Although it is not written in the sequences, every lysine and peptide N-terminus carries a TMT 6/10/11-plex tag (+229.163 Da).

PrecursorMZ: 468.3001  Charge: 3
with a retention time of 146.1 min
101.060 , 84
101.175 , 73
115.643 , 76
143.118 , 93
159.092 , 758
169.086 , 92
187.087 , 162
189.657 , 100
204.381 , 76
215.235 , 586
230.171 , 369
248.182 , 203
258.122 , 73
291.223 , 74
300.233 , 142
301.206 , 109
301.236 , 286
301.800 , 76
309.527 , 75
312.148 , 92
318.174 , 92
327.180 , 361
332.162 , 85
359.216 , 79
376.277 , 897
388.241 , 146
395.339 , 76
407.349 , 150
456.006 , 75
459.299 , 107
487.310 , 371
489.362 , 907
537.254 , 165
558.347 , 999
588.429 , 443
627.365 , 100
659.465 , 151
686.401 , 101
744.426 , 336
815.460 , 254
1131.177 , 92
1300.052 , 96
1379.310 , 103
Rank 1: ASVAWAVLK
ID confidence: very high
Modified residues: only the fixed ones; Molecular formula: C61[13C]8H113N13[15N]2O15; Calculated mass: 1401.8750 Da; Precursor mass error: +2.5 ppm; Neutral mass: 1401.878 Da; Order not shown by the fragments: none
Peaks accounted for: y1 = 376.277 | y2 = 489.362 | y3 = 588.429 | y4 = 659.465 | b1 = 301.206 | b2 = 388.241 | b3 = 487.310 | b4 = 558.347 | b5 = 744.426 | b6 = 815.460 | int AW = 258.122 | Imm-W = 159.092 | intact tag = 230.171

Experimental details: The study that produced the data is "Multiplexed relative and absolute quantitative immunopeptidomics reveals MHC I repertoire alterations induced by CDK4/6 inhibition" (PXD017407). The analysed material came from Homo sapiens. Sample details: strain: SK-MEL-28; material: cultured cells; extract: MHC class I immunoprecipitated peptides. Proteolysis: trypsin. Fragment spectra were generated by HCD and measured on Q Exactive HF.